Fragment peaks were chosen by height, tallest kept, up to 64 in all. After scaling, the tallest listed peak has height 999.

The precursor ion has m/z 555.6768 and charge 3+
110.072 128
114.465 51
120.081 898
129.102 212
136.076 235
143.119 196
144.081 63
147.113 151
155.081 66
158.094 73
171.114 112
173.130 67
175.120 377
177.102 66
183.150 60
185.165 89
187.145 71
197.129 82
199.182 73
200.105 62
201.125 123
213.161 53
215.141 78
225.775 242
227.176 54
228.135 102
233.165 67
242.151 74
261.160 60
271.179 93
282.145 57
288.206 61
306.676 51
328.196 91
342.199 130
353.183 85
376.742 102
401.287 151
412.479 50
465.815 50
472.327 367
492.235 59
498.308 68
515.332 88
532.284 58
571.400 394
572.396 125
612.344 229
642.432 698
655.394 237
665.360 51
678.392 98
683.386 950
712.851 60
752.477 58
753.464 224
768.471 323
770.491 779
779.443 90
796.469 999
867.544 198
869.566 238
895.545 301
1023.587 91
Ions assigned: 175.120 y1, 288.206 y2, 401.287 y3, 472.327 y4, 571.400 y5, 642.432 y6, 770.491 y7, 869.566 y8, 498.308 b4, 612.344 b5, 306.676 b5^2, 683.386 b6, 342.199 b6^2, 796.469 b7, 895.545 b8, 1023.587 b9, 158.094 y1-NH3, 271.179 y2-NH3, 753.464 y7-NH3, 120.081 b2-NH3^2, 665.360 b6-H2O, 779.443 b7-NH3, 655.394 a6, 768.471 a7, 867.544 a8, 143.119 int AV-CO, 171.114 int AV, 185.165 int LV-CO, 199.182 int LL-CO, 200.105 int QA, 213.161 int LV, 227.176 int LL, 228.135 int VQ, 242.151 int AVA
Plausible peptides:
- VRLENALVQAVALLR | 99%
Chemical formula: C74H133N23O20 | Mass error: -0.7 ppm | Bonds covered: 11 of 14 | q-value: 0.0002

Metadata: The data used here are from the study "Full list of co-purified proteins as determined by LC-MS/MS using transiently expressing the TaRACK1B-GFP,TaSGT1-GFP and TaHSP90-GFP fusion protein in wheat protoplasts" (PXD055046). This sample is of Triticum aestivum origin. GFP-tagged wheat proteins TaRACK1B, TaSGT1 and TaHSP90 were transiently expressed in wheat protoplasts and immunoprecipitated to identify their co-purifying interacting proteins by LC-MS/MS. Each run holds the pull-down of one bait protein. The sample: material: protoplasts; genotype: transient expression of TaSGT1-GFP; treatment: bait TaSGT1-GFP; time: 16 h after transfection; extract: immunoprecipitation eluate. Digestion was done with trypsin. Acquired with HCD fragmentation.